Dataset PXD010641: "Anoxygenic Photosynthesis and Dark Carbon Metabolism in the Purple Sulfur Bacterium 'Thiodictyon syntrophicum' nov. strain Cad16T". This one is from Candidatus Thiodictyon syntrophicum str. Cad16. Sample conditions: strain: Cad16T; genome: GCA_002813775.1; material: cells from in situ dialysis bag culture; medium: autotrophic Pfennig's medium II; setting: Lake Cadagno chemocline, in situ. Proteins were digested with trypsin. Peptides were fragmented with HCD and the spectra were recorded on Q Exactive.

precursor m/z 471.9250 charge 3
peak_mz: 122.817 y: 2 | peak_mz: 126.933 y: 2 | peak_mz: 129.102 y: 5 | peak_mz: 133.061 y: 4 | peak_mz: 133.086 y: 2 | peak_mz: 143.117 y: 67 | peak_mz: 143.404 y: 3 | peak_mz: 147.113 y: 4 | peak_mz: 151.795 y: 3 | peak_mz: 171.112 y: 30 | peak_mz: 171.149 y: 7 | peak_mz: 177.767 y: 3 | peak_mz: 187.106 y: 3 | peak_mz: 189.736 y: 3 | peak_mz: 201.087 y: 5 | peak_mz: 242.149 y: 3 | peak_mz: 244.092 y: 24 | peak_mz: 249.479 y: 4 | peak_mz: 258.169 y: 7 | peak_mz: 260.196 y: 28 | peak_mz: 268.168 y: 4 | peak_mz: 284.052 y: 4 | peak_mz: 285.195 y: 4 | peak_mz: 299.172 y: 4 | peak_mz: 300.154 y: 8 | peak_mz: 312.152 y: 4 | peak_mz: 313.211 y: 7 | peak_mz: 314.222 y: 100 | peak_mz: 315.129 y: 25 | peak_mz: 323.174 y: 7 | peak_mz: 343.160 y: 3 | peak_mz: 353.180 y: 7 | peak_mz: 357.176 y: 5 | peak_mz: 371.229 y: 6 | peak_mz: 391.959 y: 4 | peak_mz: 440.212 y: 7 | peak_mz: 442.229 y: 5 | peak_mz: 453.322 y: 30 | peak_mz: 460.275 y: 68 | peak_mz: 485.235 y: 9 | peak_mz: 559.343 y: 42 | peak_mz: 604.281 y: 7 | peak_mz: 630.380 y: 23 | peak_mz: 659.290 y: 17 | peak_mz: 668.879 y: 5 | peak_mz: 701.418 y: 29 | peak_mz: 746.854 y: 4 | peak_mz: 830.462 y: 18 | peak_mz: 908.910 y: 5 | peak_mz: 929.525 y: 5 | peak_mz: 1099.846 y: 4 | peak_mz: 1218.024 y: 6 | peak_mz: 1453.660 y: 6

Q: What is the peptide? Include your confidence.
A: {"GIDQAVEAAVAELK": "99%"}

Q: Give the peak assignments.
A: y4 (460.28); a2 (143.12); y5 (559.34); b2 (171.11); y7 (701.42); y2 (260.20); int DQA (315.13); int DQ (244.09); y6 (630.38); y8 (830.46); b5 (485.24); int AVE (300.15); y3-H2O (371.23); int EA (201.09); y9 (929.53); y1-H2O (129.10); int IDQ (357.18); y1 (147.11); int QAV (299.17); int AAV (242.15)

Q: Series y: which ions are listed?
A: y1, y2, y4, y5, y6, y7, y8 and y9.

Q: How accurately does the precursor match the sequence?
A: Compared with the calculated m/z (471.9243), the error amounts to +1.5 ppm.

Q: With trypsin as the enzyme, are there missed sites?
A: No.